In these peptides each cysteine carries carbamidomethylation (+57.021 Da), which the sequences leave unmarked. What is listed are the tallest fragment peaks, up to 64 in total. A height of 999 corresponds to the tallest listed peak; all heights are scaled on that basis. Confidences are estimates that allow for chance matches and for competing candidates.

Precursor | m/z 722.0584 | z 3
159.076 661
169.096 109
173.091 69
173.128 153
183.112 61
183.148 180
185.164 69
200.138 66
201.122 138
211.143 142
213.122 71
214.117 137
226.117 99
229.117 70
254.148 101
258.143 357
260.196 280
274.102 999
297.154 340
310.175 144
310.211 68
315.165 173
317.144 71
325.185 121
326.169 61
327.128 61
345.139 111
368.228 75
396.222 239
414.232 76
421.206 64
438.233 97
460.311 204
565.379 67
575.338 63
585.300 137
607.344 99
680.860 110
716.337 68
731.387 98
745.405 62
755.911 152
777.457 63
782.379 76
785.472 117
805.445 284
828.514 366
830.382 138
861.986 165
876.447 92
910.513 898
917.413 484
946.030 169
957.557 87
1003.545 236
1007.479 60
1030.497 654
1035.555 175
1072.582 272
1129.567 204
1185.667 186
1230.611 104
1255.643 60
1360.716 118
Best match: SADAPLVVRPDSGNPLDTVLK
Certainty: confident
Modified residues: none
Elemental formula: C94H158N26O32
Monoisotopic mass: 2163.1535 Da
Explained intensity: 42%
Backbone bonds with an ion: 11 of 20
From protein: Nicotinamide phosphoribosyltransferase (NAMPT, A0A671Z1Z0)
Residues: 305-325
Protein's organism: Sparus aurata
Order not shown by the fragments: S1-A2, V8-R9, P10-N14, P15-L16, T18-V19, L20-K21
Ion assignments:
- 159.076: b2
- 260.196: y2
- 274.102: b3
- 310.211: internal-PLV
- 317.144: a4
- 325.185: internal-NPL
- 326.169: internal-PLD
- 327.128: b4-H2O
- 345.139: b4
- 460.311: y4
- 565.379: internal-PLVVR
- 575.338: y5
- 755.911: y14²⁺
- 785.472: y7
- 805.445: y15²⁺
- 861.986: y16²⁺
- 910.513: y17²⁺
- 946.030: y18²⁺
- 1003.545: y19²⁺
- 1255.643: y12
Further peaks fit a co-eluting peptide: AAATVLSNMFQYK [z=2] - b3 214.117, y2 310.175, b4 315.165, b5 414.232, y3 438.233, y4 585.300, y5 716.337, y6 830.382, y7 917.413, y8 1030.497, y9 1129.567, y10 1230.611

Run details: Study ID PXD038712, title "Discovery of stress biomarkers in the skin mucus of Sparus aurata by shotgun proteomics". Source organism: Sparus aurata. Sample details: material: skin mucus; treatment: hypoxia. Protease: trypsin. The measurements were made on Q Exactive.